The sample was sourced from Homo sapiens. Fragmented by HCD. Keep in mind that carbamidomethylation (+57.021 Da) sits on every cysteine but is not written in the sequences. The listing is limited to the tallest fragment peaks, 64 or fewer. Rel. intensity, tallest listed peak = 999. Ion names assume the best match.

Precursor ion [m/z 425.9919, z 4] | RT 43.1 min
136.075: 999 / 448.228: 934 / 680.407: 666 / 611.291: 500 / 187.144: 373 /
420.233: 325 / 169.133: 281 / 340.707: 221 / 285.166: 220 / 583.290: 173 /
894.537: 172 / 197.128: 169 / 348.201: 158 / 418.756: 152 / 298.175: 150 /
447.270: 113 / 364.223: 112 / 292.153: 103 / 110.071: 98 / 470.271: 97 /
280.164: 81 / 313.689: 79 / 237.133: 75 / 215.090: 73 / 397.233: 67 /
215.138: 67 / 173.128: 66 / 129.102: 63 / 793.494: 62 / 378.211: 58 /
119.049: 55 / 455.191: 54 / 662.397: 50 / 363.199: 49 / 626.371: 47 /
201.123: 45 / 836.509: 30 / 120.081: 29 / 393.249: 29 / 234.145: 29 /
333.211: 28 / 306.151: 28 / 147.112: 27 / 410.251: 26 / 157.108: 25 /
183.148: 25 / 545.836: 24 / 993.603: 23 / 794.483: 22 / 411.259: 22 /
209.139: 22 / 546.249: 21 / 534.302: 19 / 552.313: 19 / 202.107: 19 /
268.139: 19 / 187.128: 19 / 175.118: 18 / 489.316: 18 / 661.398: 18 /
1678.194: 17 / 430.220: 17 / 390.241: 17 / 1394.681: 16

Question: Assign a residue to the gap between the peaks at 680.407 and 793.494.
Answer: Subtraction gives 113.087, which matches the residue mass of leucine or isoleucine (L/I) (113.084).

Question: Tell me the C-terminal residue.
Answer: Lysine, symbol K.

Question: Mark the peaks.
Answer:
  110.07 imm H
  129.10 y1-H2O
  136.08 imm Y
  147.11 y1
  169.13 PV-CO internal
  173.13 VT-CO internal
  187.14 TI-CO internal
  197.13 PV internal
  201.12 VT internal
  209.14 HV-CO internal
  215.14 TI internal
  234.15 y2
  237.13 HV internal
  268.14 b2-NH3
  280.16 PVT-H2O internal
  285.17 b2
  298.18 PVT internal
  306.15 b4 2+
  333.21 y3
  340.71 y6 2+
  348.20 PLH internal
  364.22 y10 3+
  411.26 PVTI internal
  420.23 a3
  430.22 b3-H2O
  447.27 PLHV internal
  448.23 b3
  455.19 QYY internal
  470.27 y4
  534.30 PLHVS internal
  545.84 y10 2+
  611.29 b4
  662.40 y6-H2O
  680.41 y6
  793.49 y7
  894.54 y8
  993.60 y9

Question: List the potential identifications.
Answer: RQYYPVTIPLHVSK
Chance of being right: 99%

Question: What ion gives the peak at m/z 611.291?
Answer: The peak at m/z 611.291 belongs to b4, i.e. the first 4 residues (RQYY), charge 1+.

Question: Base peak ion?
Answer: m/z 136.075 is labelled imm Y, which refers to the immonium ion of tyrosine.

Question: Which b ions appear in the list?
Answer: b2, b3 and b4.